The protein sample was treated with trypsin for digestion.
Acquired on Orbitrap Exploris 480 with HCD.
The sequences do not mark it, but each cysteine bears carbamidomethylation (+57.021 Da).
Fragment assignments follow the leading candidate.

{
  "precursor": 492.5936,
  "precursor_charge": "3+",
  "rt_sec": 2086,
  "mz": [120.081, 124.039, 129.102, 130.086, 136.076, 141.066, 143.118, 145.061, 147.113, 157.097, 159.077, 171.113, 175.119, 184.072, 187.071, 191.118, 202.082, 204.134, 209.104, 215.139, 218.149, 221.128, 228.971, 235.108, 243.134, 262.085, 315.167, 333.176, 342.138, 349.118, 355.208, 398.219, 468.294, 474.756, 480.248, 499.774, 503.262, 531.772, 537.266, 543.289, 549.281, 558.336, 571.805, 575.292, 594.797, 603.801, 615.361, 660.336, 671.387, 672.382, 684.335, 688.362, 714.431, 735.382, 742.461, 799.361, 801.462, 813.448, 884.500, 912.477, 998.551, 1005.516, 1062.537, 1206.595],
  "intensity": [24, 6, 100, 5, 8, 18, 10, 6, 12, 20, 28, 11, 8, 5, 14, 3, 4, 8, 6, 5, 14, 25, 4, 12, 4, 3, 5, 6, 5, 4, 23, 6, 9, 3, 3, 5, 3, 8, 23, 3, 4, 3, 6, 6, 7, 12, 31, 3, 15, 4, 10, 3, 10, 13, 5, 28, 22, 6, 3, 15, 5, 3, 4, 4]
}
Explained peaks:
- imm F, 120.081
- a2, 129.102
- y1-NH3, 130.086
- IG-CO internal, 143.118
- GS internal, 145.061
- y1, 147.113
- b2, 157.097
- IG internal, 171.113
- GSG-H2O internal, 184.072
- GSG internal, 202.082
- HA internal, 209.104
- y2, 218.149
- GGM[Oxidation] internal, 262.085
- IGSG internal, 315.167
- SGGM[Oxidation] internal, 349.118
- y3, 355.208
- FLH internal, 398.219
- y4, 468.294
- y8²⁺, 474.756
- y10-CH4SO²⁺, 499.774
- y9²⁺, 503.262
- y10²⁺, 531.772
- y11-CH4SO²⁺, 543.289
- y12-CH4SO²⁺, 571.805
- y11²⁺, 575.292
- y12-H2O²⁺, 594.797
- y12²⁺, 603.801
- y5, 615.361
- y13²⁺, 660.336
- y6, 714.431
- y7, 801.462
- y8-CH4SO, 884.500
- y9, 1005.516
- y10, 1062.537
- y12, 1206.595
Putative peptide: GVIGSGGM[Oxidation]SVFLHAK
Conf.: very strong
Modifications: oxidation on M8
Molecular formula: C65H106N18O19S
Precursor mass error: -0.9 ppm
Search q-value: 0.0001